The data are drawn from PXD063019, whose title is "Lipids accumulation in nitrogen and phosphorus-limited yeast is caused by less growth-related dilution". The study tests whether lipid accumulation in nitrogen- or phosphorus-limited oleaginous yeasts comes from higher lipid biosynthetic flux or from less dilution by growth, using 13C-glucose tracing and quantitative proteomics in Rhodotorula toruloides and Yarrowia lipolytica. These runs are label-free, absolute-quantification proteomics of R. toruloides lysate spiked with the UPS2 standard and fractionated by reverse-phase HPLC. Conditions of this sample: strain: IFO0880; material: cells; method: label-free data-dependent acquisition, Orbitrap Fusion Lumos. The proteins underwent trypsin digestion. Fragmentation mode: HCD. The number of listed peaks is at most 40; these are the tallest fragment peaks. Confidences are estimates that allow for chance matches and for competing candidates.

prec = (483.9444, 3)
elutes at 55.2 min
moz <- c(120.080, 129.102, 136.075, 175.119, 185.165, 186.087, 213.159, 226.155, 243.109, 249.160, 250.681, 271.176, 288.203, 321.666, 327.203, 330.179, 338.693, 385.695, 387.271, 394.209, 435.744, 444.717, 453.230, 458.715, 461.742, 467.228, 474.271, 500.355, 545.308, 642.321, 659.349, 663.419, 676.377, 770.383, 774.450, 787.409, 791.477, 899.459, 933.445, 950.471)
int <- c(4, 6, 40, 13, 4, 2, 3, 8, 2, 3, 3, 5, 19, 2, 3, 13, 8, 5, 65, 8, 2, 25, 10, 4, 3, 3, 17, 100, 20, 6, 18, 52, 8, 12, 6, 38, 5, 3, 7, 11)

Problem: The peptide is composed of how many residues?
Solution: Residue count: 12.

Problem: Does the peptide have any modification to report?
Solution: The answer is no.

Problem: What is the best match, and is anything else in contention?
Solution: KPTFANQYLVIR [99%]

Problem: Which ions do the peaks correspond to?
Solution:
120.080,Imm-F
136.075,Imm-Y
175.119,y1+
185.165,internal-LV-CO
186.087,internal-AN
213.159,internal-LV
226.155,b2+
243.109,internal-NQ
250.681,y4++
271.176,y2-NH3+
288.203,y2+
321.666,b6-NH3++
327.203,b3+
330.179,b6++
385.695,b7-NH3++
387.271,y3+
394.209,b7++
467.228,b8-NH3++
474.271,b4+
500.355,y4+
545.308,b5+
642.321,b6-NH3+
659.349,b6+
663.419,y5+
770.383,b7-NH3+
774.450,y6-NH3+
787.409,b7+
791.477,y6+
933.445,b8-NH3+
950.471,b8+

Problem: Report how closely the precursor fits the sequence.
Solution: theoretical_mz=483.9453; error=-1.8 ppm.

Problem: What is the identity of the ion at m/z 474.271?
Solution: The ion at m/z 474.271 is b4+, corresponding to the first 4 residues (KPTF), charge 1+.

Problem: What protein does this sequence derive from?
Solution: Thioesterase family protein (Rt10032_c12g4707, A0A511KJX9, Rhodotorula toruloides), residues 631 to 642 (shared; other genes: 2).

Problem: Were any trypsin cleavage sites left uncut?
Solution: Missed sites: 0.